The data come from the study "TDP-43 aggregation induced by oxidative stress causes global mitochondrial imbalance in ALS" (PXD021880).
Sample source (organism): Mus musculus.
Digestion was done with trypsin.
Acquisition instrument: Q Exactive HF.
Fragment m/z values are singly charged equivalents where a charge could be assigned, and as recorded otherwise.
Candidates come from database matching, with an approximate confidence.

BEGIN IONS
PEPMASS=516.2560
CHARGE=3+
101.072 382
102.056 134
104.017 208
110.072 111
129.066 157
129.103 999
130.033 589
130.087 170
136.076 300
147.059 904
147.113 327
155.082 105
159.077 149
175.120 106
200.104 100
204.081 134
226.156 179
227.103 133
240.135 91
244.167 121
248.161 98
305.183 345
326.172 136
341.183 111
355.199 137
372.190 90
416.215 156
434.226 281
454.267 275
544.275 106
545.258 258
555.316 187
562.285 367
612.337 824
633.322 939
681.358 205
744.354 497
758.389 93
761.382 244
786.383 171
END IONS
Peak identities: y1+ +K (147.113), y2+ +T (248.161), y3+ +G (305.183), y4+ +E (434.226), y5+ +Q (562.285), y6+ +A (633.322), y7+ +Q (761.382), b2+ +KP (226.156), b3+ +E (355.199), b4+ +V (454.267), b5+ +T (555.316), b6+ +G (612.337), b7+ +C[Propionamide] (786.383), y1-H2O+ (129.103), y1-NH3+ (130.087), y4-H2O+ (416.215), y5-H2O+ (544.275), y5-NH3+ (545.258), y7-NH3+ (744.354), y7-H2O++ (372.190), a7+ (758.389), int. TG (159.077), int. QA (200.104), int. PE (227.103), int. PEV (326.172), immonium Q (101.072), immonium E (102.056)
Interpretation: KPEVTGC[Propionamide]QAQEGTK
Conf.: high
Precursor error: +0.3 ppm; Share of listed intensity explained: 71%; From protein: Processing of 1, ribonuclease P/MRP family, (S. cerevisiae) (Pop1, Q8K205); Location: 796-809; Taxon: Mus musculus; Neutral mass: 1545.746 Da